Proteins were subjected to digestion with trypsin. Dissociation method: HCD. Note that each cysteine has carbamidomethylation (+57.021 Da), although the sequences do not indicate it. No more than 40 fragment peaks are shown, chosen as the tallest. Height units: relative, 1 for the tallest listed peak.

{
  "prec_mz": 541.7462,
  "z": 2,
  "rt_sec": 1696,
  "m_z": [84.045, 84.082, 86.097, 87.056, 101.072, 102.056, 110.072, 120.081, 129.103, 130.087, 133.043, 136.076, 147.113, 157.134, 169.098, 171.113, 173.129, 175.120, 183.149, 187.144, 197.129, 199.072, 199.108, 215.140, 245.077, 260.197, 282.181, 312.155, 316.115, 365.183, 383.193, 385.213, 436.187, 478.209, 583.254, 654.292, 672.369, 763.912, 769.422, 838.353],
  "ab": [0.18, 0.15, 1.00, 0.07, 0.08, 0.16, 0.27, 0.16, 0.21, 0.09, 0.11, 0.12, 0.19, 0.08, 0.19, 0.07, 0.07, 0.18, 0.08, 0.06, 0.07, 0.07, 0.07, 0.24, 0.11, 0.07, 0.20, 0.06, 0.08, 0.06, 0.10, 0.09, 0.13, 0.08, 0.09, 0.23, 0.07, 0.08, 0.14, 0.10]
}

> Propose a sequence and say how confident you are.
#1 EDAIAFCEK [99%]

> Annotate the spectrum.
84.045: immonium E-H2O; 84.082: immonium K-NH3; 86.097: immonium L/I; 102.056: a1; 120.081: immonium F; 129.103: y1-H2O; 130.087: y1-NH3; 133.043: immonium C(cam); 147.113: y1; 245.077: b2; 316.115: b3; 436.187: y3; 583.254: y4; 654.292: y5

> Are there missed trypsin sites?
No site was missed.

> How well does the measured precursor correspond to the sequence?
Theoretical m/z = 541.7448, thus error = +2.6 ppm.